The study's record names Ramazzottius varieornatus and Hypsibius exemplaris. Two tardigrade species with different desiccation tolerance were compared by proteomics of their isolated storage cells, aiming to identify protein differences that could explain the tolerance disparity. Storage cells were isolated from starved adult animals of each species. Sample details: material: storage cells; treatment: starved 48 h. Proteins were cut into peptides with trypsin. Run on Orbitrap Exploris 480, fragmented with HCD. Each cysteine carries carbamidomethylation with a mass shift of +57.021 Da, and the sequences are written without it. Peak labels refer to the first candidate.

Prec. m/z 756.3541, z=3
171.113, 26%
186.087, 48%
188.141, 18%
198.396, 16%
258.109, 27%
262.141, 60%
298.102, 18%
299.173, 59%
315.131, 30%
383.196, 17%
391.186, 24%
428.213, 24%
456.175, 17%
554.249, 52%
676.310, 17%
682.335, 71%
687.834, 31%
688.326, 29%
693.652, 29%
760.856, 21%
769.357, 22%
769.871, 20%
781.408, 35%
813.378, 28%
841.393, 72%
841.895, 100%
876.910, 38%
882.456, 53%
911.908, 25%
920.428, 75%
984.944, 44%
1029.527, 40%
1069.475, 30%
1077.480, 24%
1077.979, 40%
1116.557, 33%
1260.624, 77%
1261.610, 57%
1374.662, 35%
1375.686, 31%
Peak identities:
262.14 y2
391.19 y3
554.25 y4
682.34 y5
781.41 y6
882.46 y7
1029.53 y8
1116.56 y9
1260.62 y11
1374.66 y12
687.83 y12^2+
769.36 y13^2+
841.39 y15^2+
876.91 y16^2+
920.43 y17^2+
984.94 y18^2+
1077.48 y20^2+
171.11 b2
299.17 b3
428.21 b4
760.86 y13-NH3^2+
911.91 y17-NH3^2+
186.09 int. GQ
258.11 int. QE
315.13 int. GQE
841.90 y15^2+ M+1
1077.98 y20^2+ M+1
Likeliest peptide: LGQESAGSYNGSSFTVKYEDK
Confidence: 0.99
Other contenders: none
Mods: none
Monoisotopic mass: 2266.0390 Da
Error: +0.7 ppm
Backbone bonds with an ion: 17 of 20
Source protein: SAHS8 (RvY_02430-1, A0A1D1UJQ1)
Protein positions: 101-121
Species: Ramazzottius varieornatus
Precursor neutral mass: 2266.040 Da